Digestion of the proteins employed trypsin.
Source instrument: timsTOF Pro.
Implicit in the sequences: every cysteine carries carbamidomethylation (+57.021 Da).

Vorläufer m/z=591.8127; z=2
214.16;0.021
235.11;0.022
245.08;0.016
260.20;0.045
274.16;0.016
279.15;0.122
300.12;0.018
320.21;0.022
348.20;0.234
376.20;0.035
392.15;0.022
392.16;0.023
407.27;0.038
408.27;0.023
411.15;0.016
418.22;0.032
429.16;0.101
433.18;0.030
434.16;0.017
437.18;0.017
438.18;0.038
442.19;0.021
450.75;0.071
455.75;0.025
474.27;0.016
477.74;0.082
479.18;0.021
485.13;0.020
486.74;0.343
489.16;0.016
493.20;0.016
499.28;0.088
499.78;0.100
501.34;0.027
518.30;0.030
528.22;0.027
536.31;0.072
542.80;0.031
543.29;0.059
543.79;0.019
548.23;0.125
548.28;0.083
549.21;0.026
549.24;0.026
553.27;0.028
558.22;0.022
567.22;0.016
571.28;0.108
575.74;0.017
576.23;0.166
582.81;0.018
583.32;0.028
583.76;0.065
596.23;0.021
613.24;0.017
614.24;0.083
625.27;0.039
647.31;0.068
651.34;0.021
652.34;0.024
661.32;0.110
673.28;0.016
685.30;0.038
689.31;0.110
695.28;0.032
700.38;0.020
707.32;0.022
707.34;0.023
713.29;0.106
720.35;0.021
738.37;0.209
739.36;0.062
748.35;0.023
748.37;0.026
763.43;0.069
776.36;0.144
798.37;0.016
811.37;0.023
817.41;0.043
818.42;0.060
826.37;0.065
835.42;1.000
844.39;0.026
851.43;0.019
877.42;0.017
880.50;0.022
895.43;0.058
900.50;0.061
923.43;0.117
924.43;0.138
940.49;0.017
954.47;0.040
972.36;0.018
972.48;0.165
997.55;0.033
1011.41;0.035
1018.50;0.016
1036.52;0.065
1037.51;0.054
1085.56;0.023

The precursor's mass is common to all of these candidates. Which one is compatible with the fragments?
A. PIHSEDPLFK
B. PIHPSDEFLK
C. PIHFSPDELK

PIHPSDEFLK (B). Matched b and y ions stand at 10 for A, 16 for B and 10 for C.

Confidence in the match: 0.99
Assigned peaks: 260.20: y2 +LK; 407.27: y3 +F; 536.31: y4 +E; 651.34: y5 +D; 738.37: y6 +S; 835.42: y7 +P; 418.22: y7^2; 972.48: y8 +H; 486.74: y8^2; 1085.56: y9 +I; 543.29: y9^2; 348.20: b3 +PIH; 647.31: b6 +PSD; 776.36: b7 +E; 923.43: b8 +F; 1036.52: b9 +L; 518.30: y4-H2O; 720.35: y6-H2O; 817.41: y7-H2O; 954.47: y8-H2O; 477.74: y8-H2O^2; 1018.50: b9-H2O; 320.21: a3; 748.37: a7; 895.43: a8; 582.81: p-H2O^2; 245.08: DE internal; 300.12: PSD internal; 392.15: DEF internal; 429.16: PSDE internal; 479.18: SDEF internal; 576.23: PSDEF internal; 689.31: PSDEFL internal